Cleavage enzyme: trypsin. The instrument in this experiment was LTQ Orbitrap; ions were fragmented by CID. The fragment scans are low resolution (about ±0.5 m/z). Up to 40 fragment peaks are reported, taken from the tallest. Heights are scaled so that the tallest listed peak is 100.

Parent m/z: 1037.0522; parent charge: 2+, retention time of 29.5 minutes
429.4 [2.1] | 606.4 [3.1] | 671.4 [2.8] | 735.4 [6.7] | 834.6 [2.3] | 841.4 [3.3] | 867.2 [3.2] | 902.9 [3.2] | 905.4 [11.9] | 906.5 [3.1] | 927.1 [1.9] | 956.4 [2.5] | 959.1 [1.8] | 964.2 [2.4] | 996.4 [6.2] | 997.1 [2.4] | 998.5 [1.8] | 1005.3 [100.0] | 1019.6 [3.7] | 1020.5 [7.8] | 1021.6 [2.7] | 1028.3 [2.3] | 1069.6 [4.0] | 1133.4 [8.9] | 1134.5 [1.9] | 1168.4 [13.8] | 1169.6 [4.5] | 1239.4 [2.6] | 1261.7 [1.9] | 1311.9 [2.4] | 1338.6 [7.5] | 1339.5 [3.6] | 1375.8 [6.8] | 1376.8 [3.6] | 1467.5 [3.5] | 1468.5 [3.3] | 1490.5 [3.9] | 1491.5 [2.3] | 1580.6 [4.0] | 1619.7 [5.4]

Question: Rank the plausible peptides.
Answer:
* GVIAIEDNKLDAVELM[+15.9949]QAK - very strong, 99%

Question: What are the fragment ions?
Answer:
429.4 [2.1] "unassigned" | 606.4 [3.1] "y5" | 671.4 [2.8] "unassigned" | 735.4 [6.7] "y6" | 834.6 [2.3] "unassigned" | 841.4 [3.3] "unassigned" | 867.2 [3.2] "unassigned" | 902.9 [3.2] "unassigned" | 905.4 [11.9] "y8" | 906.5 [3.1] "y8 iso1" | 927.1 [1.9] "unassigned" | 956.4 [2.5] "unassigned" | 959.1 [1.8] "unassigned" | 964.2 [2.4] "unassigned" | 996.4 [6.2] "unassigned" | 997.1 [2.4] "unassigned" | 998.5 [1.8] "unassigned" | 1005.3 [100.0] "unassigned" | 1019.6 [3.7] "unassigned" | 1020.5 [7.8] "y9" | 1021.6 [2.7] "y9 iso1" | 1028.3 [2.3] "unassigned" | 1069.6 [4.0] "unassigned" | 1133.4 [8.9] "y10" | 1134.5 [1.9] "y10 iso1" | 1168.4 [13.8] "b11" | 1169.6 [4.5] "unassigned" | 1239.4 [2.6] "b12" | 1261.7 [1.9] "y11" | 1311.9 [2.4] "unassigned" | 1338.6 [7.5] "b13" | 1339.5 [3.6] "b13 iso1" | 1375.8 [6.8] "y12" | 1376.8 [3.6] "y12 iso1" | 1467.5 [3.5] "unassigned" | 1468.5 [3.3] "unassigned" | 1490.5 [3.9] "y13" | 1491.5 [2.3] "y13 iso1" | 1580.6 [4.0] "b15" | 1619.7 [5.4] "y14"

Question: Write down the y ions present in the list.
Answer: y5, y6, y8, y9, y10, y11, y12, y13 and y14.

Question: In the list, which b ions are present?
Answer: b11, b12, b13 and b15.